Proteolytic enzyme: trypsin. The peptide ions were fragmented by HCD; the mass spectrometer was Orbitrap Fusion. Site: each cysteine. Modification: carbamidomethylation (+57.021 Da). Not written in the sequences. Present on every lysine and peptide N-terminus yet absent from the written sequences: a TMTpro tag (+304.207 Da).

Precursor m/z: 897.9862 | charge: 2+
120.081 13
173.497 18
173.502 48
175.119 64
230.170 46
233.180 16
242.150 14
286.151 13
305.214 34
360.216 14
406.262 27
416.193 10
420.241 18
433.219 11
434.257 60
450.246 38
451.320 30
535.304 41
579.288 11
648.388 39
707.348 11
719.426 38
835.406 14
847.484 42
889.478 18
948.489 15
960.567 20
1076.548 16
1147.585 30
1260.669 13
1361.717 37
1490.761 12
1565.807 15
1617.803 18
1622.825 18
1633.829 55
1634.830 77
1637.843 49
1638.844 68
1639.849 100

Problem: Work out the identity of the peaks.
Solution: 120.081: immonium F | 175.119: y1 | 242.150: internal QL | 286.151: y2-17 | 305.214: intact tag | 406.262: a1 | 433.219: y3-17 | 434.257: b1 | 450.246: y3 | 535.304: b2 | 579.288: y4 | 648.388: b3 | 707.348: y5 | 719.426: b4 | 835.406: y6 | 847.484: b5 | 889.478: precursor-17(2+) | 948.489: y7 | 960.567: b6 | 1076.548: y8 | 1147.585: y9 | 1260.669: y10 | 1361.717: y11

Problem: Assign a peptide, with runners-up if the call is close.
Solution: ETLAQLQQEFQR
How sure: 99%